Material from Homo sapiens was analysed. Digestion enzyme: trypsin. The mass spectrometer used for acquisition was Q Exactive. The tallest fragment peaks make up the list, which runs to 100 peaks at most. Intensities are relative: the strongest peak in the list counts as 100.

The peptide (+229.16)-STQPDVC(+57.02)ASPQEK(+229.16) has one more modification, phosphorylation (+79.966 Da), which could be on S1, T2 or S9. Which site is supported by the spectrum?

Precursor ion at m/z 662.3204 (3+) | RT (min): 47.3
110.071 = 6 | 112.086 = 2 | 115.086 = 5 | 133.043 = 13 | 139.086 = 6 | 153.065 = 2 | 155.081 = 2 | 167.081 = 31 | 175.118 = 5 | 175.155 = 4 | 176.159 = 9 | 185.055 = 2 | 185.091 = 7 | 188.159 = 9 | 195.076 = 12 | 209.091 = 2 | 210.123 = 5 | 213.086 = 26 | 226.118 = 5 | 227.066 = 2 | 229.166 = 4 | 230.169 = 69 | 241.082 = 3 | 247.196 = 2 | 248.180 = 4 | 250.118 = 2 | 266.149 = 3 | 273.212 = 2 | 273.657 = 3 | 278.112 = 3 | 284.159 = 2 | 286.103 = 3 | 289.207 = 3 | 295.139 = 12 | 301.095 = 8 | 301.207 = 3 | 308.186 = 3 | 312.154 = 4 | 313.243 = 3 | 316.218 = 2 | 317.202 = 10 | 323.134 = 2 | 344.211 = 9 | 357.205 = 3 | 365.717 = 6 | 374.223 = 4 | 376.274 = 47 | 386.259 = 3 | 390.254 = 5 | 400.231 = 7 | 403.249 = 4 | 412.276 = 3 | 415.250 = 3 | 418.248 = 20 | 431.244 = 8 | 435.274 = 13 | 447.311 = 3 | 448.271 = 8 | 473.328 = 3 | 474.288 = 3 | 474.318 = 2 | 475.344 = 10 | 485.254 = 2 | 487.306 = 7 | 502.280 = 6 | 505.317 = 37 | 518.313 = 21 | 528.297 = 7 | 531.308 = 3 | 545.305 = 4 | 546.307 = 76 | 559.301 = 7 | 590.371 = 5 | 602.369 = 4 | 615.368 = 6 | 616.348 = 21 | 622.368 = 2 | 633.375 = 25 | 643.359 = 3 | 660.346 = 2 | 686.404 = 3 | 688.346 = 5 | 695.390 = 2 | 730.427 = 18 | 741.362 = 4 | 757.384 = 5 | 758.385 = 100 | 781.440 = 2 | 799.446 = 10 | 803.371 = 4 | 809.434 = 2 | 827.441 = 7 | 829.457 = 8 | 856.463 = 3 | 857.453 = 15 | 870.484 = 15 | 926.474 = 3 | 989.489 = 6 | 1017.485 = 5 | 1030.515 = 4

S9 carries the modification: (+229.16)-STQPDVC(+57.02)AS(+79.97)PQEK(+229.16). The signal assigned to b2 at 418.248, b3 at 546.307 and b5 at 758.385 is compatible with S9 and not with T2. On the basis of b2 at 418.248, b3 at 546.307 and b5 at 758.385, the site that fits is S9, not S1.

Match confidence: 0.99
Annotation: 133.043 Imm-C(cam); 185.091 PD-CO internal; 213.086 PD internal; 226.118 QP internal; 230.169 intact tag; 289.207 a1; 308.186 y3-H2O²⁺; 312.154 PDV internal; 317.202 b1; 357.205 y4-NH3²⁺; 365.717 y4²⁺; 376.274 y1; 390.254 a2; 400.231 y5-H3PO4²⁺; 418.248 b2; 487.306 y2-H2O; 505.317 y2; 518.313 a3; 528.297 b3-H2O; 546.307 b3; 615.368 y3-H2O; 616.348 y3-NH3; 633.375 y3; 643.359 b4; 730.427 y4; 741.362 b5-NH3; 758.385 b5; 799.446 y5-H3PO4; 829.457 a6; 857.453 b6; 870.484 y6-H3PO4; 989.489 a7; 1017.485 b7; 1030.515 y7-H3PO4